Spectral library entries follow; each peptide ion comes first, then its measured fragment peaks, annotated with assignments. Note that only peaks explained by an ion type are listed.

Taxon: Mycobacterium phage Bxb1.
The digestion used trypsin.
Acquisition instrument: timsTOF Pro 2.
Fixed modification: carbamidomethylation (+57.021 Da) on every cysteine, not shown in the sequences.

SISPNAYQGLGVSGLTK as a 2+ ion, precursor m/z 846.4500
248.160 = 1 y2;
283.136 = 1 internal PNA;
288.154 = 3 b3;
370.168 = 4 internal SPNA;
418.262 = 4 y4;
446.201 = 2 internal PNAY;
482.223 = 2 b5-NH3;
499.249 = 4 b5;
505.294 = 12 y5;
542.292 = 1 a6;
552.276 = 5 b6-H2O;
553.265 = 3 b6-NH3;
570.286 = 15 b6;
574.259 = 3 internal PNAYQ;
604.362 = 3 y6;
661.385 = 15 y7;
693.869 = 1 y14-H2O++;
694.363 = 4 y14-NH3++;
702.874 = 100 y14++;
705.357 = 2 a7;
715.340 = 3 b7-H2O;
733.348 = 6 b7;
737.381 = 2 y15-H2O++;
737.881 = 4 y15-NH3++;
746.390 = 74 y15++;
774.467 = 6 y8;
831.489 = 27 y9;
837.444 = 6 parent-H2O++;
837.942 = 11 parent-NH3++;
843.393 = 3 b8-H2O;
844.391 = 3 b8-H2O isotope;
861.401 = 6 b8;
918.426 = 2 b9;
942.520 = 3 y10-NH3;
959.545 = 19 y10;
1013.498 = 2 b10-H2O;
1031.509 = 5 b10;
1088.539 = 1 b11;
1122.608 = 14 y11;
1193.650 = 4 y12;
1307.692 = 1 y13;
1404.734 = 4 y14;
1491.764 = 1 y15
Match probability: 99%

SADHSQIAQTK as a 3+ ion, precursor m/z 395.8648
248.159 = 20 y2;
253.091 = 7 internal DH;
304.622 = 4 b6-H2O++;
322.111 = 5 internal DHS-H2O;
324.126 = 18 internal ADH;
340.121 = 6 internal DHS;
358.208 = 14 y3-H2O;
359.189 = 22 y3-NH3;
376.216 = 14 y3;
383.164 = 17 a4;
411.160 = 15 b4;
429.243 = 13 y4-H2O;
430.225 = 5 y4-NH3;
447.253 = 100 y4;
447.740 = 7 y8-H2O++;
456.747 = 33 y8++;
468.179 = 17 internal DHSQ;
480.180 = 11 b5-H2O;
498.191 = 29 b5;
505.255 = 22 y9-H2O++;
505.751 = 25 y9-NH3++;
514.260 = 80 y9++;
540.772 = 28 y10-H2O++;
541.269 = 38 y10-NH3++;
549.777 = 70 y10++;
560.338 = 54 y5;
598.254 = 6 a6;
608.241 = 26 b6-H2O;
626.250 = 66 b6;
670.387 = 6 y6-H2O;
671.367 = 18 y6-NH3;
688.393 = 22 y6;
722.309 = 6 b7-NH3;
739.333 = 15 b7;
758.403 = 24 y7-NH3;
775.427 = 51 y7;
810.373 = 6 b8
Match probability: 99%

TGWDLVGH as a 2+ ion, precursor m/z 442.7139
213.097 = 12 y2;
244.107 = 10 internal GW;
302.111 = 3 internal WD;
312.164 = 24 y3;
327.146 = 3 b3-H2O;
359.132 = 13 internal GWD;
415.195 = 22 internal WDL;
425.247 = 21 y4;
514.265 = 3 internal WDLV;
522.265 = 9 y5-H2O;
540.274 = 100 y5;
555.258 = 2 b5-H2O;
726.353 = 42 y6;
783.375 = 50 y7
Match probability: 99%

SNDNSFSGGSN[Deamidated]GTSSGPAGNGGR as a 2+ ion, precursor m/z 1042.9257
431.148 = 10 b4;
460.227 = 18 y5;
518.181 = 8 b5;
628.311 = 19 y7;
647.234 = 10 b6-H2O;
665.244 = 24 b6;
685.334 = 33 y8;
701.811 = 7 y17-H2O++;
752.279 = 18 b7;
772.372 = 19 y9;
809.303 = 13 b8;
925.361 = 7 a10;
935.344 = 6 b10-H2O;
953.357 = 12 b10;
960.436 = 8 y11;
1017.469 = 21 y12;
1033.920 = 48 parent-H2O++;
1034.414 = 100 parent-NH3++;
1068.385 = 9 b11;
1108.381 = 6 b12-NH3;
1132.488 = 14 y13;
1219.516 = 9 y14;
1420.607 = 6 y17
Match probability: 99%

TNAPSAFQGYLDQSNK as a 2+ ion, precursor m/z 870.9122
269.120 = 3 b3-H2O;
287.133 = 6 b3;
348.183 = 6 y3;
403.197 = 4 internal PSAF;
471.221 = 5 b5;
476.243 = 12 y4;
524.248 = 6 b6-H2O;
525.231 = 14 b6-NH3;
531.257 = 6 internal PSAFQ;
542.259 = 9 b6;
574.249 = 7 y5-NH3;
591.270 = 20 y5;
661.329 = 3 a7;
671.314 = 4 b7-H2O;
672.293 = 8 b7-NH3;
689.324 = 9 b7;
704.354 = 25 y6;
718.845 = 3 y13-H2O++;
719.338 = 8 y13-NH3++;
727.846 = 85 y13++;
728.347 = 100 y13++ isotope;
763.368 = 50 y14++;
789.381 = 4 a8;
800.352 = 6 b8-NH3;
817.381 = 11 b8;
861.907 = 16 parent-H2O++;
862.397 = 24 parent-NH3++;
867.423 = 5 y7;
874.396 = 3 b9;
924.438 = 30 y8;
1052.488 = 20 y9;
1199.557 = 8 y10;
1270.601 = 5 y11;
1454.667 = 13 y13
Match probability: 99%